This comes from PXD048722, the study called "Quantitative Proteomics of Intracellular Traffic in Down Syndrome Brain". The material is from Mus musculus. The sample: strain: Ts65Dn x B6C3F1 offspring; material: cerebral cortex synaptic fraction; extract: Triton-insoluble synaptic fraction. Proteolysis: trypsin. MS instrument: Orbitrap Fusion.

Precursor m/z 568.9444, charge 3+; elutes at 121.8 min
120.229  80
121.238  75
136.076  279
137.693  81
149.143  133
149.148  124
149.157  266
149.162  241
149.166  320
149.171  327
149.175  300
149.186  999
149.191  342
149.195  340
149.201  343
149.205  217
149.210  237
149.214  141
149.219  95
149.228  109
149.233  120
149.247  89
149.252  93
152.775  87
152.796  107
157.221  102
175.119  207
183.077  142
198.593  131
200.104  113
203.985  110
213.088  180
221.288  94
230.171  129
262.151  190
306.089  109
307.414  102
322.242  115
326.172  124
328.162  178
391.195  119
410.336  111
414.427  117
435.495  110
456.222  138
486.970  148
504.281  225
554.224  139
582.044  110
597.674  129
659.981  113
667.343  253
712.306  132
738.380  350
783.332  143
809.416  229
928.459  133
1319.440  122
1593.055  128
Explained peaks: y1 +R = 175.119, y2 +S = 262.151, y3 +E = 391.195, y4 +L = 504.281, y5 +Y = 667.343, y6 +A = 738.380, y7 +A = 809.416, b2 +AQ = 200.104, b3 +Q = 328.162, b5 +AG = 456.222, b8 +DPD = 783.332, b2-NH3 = 183.077, b6-NH3 = 554.224, internal PDL = 326.172, imm. Y = 136.076
Peptide candidates:
1. AQQAGDPDLAAYLESR: 99%
PTMs: none
Formula: C72H113N21O27
Monoisotopic mass: 1703.8115 Da
Mass error: -0.1 ppm
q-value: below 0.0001
Organism: Mus musculus
Order not shown by the fragments: A1-Q2, A4-G5, D6-D8